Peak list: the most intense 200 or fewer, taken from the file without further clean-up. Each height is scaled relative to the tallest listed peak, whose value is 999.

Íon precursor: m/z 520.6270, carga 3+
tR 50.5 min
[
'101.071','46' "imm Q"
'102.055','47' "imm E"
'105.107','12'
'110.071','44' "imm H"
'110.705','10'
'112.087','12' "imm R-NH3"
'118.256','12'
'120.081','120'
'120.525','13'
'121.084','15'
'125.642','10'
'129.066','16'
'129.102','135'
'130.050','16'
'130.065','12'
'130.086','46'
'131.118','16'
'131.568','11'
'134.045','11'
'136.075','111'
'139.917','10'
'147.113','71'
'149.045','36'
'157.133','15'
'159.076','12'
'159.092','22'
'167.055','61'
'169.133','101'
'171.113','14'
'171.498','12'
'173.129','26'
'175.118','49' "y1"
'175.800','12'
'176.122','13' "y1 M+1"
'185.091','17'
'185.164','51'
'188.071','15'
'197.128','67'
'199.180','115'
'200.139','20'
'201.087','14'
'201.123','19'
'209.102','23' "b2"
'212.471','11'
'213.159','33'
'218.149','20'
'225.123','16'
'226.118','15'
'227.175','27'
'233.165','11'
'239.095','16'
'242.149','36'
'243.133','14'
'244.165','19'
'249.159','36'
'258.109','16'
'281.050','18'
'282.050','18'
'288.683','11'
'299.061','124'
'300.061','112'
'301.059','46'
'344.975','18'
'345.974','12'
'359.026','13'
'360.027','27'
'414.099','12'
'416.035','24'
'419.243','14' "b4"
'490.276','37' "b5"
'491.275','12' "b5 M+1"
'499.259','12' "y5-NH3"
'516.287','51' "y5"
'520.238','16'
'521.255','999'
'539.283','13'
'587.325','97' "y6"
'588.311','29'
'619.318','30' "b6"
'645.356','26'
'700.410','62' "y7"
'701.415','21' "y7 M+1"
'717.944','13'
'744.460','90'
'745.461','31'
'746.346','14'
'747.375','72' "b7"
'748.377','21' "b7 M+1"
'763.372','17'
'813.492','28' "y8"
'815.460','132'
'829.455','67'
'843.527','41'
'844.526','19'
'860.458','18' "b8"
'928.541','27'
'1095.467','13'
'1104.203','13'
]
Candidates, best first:
  HAPLAEQILAGNAVR [0.99]
PTMs: none; Calculated monoisotopic mass: 1558.8580 Da; Error: +0.8 ppm; Cleavages seen: 9 of 14; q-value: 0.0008; Protein's organism: Mus musculus

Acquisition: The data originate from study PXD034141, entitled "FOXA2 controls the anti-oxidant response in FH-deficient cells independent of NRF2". Source species: Mus musculus. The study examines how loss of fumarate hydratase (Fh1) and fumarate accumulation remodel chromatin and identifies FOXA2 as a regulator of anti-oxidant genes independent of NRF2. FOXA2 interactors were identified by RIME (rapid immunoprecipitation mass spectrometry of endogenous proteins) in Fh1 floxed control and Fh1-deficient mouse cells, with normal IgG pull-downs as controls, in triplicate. Recorded for this sample: strain: Fh1fl/fl cell line; material: cells; genotype: wild type (Fh1 floxed); time: 48 hours culture; extract: RIME immunoprecipitation, on-bead tryptic digest. The peptides result from digestion with trypsin. MS instrument: Q Exactive HF | fragmentation: HCD.